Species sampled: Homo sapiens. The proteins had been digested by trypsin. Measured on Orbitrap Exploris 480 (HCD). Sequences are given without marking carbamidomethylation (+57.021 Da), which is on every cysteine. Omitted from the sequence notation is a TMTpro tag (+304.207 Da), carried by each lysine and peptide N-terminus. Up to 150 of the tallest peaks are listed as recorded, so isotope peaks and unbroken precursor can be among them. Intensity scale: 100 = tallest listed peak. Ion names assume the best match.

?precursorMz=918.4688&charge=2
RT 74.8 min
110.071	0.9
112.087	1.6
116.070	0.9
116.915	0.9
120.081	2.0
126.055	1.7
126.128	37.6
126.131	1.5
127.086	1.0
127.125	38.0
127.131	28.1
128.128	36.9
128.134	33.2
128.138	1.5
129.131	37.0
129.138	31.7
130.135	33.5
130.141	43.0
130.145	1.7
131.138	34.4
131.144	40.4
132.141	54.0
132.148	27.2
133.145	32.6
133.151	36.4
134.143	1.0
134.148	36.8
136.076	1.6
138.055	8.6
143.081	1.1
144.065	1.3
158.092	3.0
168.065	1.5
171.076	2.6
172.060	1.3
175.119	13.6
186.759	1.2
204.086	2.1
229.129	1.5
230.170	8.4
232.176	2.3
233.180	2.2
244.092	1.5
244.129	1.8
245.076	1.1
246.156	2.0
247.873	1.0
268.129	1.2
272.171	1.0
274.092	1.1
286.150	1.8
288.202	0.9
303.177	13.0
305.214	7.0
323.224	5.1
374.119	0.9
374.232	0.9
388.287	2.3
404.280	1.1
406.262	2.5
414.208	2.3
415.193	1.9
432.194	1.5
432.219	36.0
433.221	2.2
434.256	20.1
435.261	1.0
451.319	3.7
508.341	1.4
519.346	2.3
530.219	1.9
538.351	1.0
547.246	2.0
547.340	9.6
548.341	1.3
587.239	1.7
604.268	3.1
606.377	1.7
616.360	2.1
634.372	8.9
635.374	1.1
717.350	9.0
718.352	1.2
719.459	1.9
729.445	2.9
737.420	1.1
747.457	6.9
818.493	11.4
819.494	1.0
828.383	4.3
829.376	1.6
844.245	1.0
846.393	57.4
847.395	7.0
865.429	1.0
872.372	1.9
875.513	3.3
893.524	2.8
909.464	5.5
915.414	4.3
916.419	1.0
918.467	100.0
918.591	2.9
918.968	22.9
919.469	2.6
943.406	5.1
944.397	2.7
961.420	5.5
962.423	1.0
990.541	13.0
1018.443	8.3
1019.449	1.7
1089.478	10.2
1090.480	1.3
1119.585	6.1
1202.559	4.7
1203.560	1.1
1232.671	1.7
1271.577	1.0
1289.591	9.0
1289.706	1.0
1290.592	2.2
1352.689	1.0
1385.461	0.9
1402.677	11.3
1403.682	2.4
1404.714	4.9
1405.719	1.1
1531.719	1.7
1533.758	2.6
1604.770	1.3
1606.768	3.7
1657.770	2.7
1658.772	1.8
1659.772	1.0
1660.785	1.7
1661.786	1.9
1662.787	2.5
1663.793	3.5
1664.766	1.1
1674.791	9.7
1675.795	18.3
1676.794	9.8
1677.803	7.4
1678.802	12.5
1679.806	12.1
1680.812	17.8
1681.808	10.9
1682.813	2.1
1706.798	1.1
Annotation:
y1+ +R	175.119
y2+ +A	246.156
y3+ +G	303.177
y4+ +E	432.219
y5+ +D	547.246
y6+ +G	604.268
y7+ +L	717.350
y8+ +E	846.393
y9+ +N[+0.9840]	961.420
y10+ +G	1018.443
y11+ +A	1089.478
y12+ +L	1202.559
y13+ +S	1289.591
y14+ +L	1402.677
b1+ +E	434.256
b2+ +L	547.340
b3+ +S	634.372
b4+ +L	747.457
b5+ +A	818.493
b6+ +G	875.513
b7+ +N[+0.9840]	990.541
b8+ +E	1119.585
b9+ +L	1232.671
b11+ +GD	1404.714
b12+ +E	1533.758
y1-NH3+	158.092
y2-NH3+	229.129
y3-NH3+	286.150
y4-H2O+	414.208
y4-NH3+	415.193
y5-NH3+	530.219
y6-NH3+	587.239
y8-H2O+	828.383
y9-H2O+	943.406
y9-NH3+	944.397
y13-H2O+	1271.577
b3-H2O+	616.360
b4-H2O+	729.445
a1+	406.262
a2+	519.346
a3+	606.377
a4+	719.459
precursor-H2O++	909.464
precursor++	918.467
internal AGN[+0.9840]	244.092
internal N[+0.9840]E	245.076
Imm-R-NH3	112.087
cleaved tag	305.214
reporter ion	126.128
reporter ion	126.131
reporter ion	127.125
reporter ion	127.131
reporter ion	128.128
reporter ion	128.134
reporter ion	128.138
reporter ion	129.131
reporter ion	129.138
reporter ion	130.135
reporter ion	130.141
reporter ion	130.145
reporter ion	131.138
reporter ion	131.144
reporter ion	132.141
reporter ion	132.148
reporter ion	133.145
reporter ion	133.151
reporter ion	134.143
reporter ion	134.148
y4+ isotope	433.221
b1+ isotope	435.261
b2+ isotope	548.341
b3+ isotope	635.374
y7+ isotope	718.352
b5+ isotope	819.494
y8+ isotope	847.395
precursor++ isotope	918.968
precursor++ 2nd isotope	919.469
y9+ isotope	962.423
y10+ isotope	1019.449
y11+ isotope	1090.480
y12+ isotope	1203.560
y13+ isotope	1290.592
y14+ isotope	1403.682
b11+ isotope	1405.719
Proposed peptide: ELSLAGN[+0.9840]ELGDEGAR
Confidence: 99%
Not ruled out: none
Theoretical neutral mass: 1834.9233 Da; Precursor mass error: -0.2 ppm; Matched intensity: 83%; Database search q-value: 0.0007; Protein match: Ribonuclease inhibitor (RNH1, P13489); Measured neutral mass: 1834.923 Da; Order taken from the database: none